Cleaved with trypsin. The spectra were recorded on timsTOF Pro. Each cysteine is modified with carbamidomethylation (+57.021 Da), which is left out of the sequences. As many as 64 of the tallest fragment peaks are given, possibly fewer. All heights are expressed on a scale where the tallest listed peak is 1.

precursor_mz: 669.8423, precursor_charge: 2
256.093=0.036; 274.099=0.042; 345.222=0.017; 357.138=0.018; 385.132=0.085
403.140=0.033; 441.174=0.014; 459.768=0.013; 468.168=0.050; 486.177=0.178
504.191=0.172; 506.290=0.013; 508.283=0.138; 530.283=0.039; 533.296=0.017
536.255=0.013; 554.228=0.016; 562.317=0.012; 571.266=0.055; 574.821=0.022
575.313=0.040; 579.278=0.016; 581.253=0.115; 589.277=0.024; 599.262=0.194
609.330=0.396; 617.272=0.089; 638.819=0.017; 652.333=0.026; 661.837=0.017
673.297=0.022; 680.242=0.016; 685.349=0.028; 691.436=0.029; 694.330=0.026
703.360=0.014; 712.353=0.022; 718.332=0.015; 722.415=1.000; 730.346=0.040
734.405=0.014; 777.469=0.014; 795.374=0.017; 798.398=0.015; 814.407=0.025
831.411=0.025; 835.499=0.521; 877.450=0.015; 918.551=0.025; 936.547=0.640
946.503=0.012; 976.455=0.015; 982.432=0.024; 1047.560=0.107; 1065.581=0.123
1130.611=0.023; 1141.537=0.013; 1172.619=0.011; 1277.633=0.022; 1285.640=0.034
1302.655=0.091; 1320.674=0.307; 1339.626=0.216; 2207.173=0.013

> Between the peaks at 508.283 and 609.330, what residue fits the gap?
A difference of 101.047 is observed; it matches threonine (T), residue mass 101.048.

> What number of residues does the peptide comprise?
12 residues long.

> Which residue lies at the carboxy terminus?
Arginine, symbol R.

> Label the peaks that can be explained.
345.222 [y3 +AVR], 508.283 [y4 +Y], 609.330 [y5 +T], 722.415 [y6 +I], 835.499 [y7 +I], 936.547 [y8 +T], 1065.581 [y9 +E], 533.296 [y9(2+)], 274.099 [b3 +DGT], 403.140 [b4 +E], 504.191 [b5 +T], 617.272 [b6 +I], 730.346 [b7 +I], 831.411 [b8 +T], 918.551 [y8-H2O], 459.768 [y8-H2O(2+)], 1047.560 [y9-H2O], 574.821 [y10-H2O(2+)], 575.313 [y10-NH3(2+)], 256.093 [b3-H2O], 385.132 [b4-H2O], 486.177 [b5-H2O], 599.262 [b6-H2O], 712.353 [b7-H2O], 976.455 [b9-H2O], 589.277 [a6]

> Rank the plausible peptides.
1. DGTETIITYAVR (confidence 99%)

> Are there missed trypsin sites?
Missed cleavages: none.

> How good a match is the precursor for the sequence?
Theoretical m/z 669.8486; mass error -9.4 ppm.